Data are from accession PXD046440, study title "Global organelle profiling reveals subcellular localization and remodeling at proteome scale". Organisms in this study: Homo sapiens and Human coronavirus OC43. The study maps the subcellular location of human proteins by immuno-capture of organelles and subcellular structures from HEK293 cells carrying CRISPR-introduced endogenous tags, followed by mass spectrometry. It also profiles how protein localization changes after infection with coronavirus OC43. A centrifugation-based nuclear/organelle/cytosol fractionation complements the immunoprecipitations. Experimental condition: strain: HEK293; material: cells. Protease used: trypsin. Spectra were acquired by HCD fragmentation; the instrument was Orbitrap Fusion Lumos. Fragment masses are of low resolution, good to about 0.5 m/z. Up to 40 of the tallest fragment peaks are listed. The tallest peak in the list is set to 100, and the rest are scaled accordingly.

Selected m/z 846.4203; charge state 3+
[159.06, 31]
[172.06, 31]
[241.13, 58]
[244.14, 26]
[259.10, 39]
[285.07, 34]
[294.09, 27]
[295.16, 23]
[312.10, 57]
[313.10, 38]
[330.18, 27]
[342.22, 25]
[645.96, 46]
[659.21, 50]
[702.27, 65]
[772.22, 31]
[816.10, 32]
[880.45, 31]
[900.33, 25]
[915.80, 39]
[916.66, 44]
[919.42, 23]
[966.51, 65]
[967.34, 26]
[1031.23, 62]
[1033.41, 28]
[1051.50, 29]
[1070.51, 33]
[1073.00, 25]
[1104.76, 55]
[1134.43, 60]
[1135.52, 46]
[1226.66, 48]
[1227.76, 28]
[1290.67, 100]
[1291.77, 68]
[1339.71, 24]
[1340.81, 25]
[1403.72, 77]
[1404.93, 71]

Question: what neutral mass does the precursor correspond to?
Computed: 2536.239 Da. Method: (m/z − 1.00728) × 3.

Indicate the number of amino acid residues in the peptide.
23 residues in total.

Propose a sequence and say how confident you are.
- GNSAFETAENILGVTNFIHM[Oxidation]LSR | 99%

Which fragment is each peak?
  172.06 b2
  241.13 b3-H2O
  244.14 y2-H2O
  259.10 b3
  312.10 b4-H2O
  330.18 b4
  645.96 y11++
  659.21 y5
  702.27 b14++ or y12++
  772.22 y6
  816.10 y14++
  880.45 y15++
  915.80 y16++
  919.42 y7
  966.51 y17++
  1031.23 y18++
  1033.41 y8
  1073.00 b20-H2O++
  1104.76 y19++
  1134.43 y9 or b11
  1290.67 y11
  1291.77 y11 13C
  1403.72 y12 or b14

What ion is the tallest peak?
m/z 1290.67 represents y11, namely the last 11 residues (GVTNFIHMLSR), charge 1+.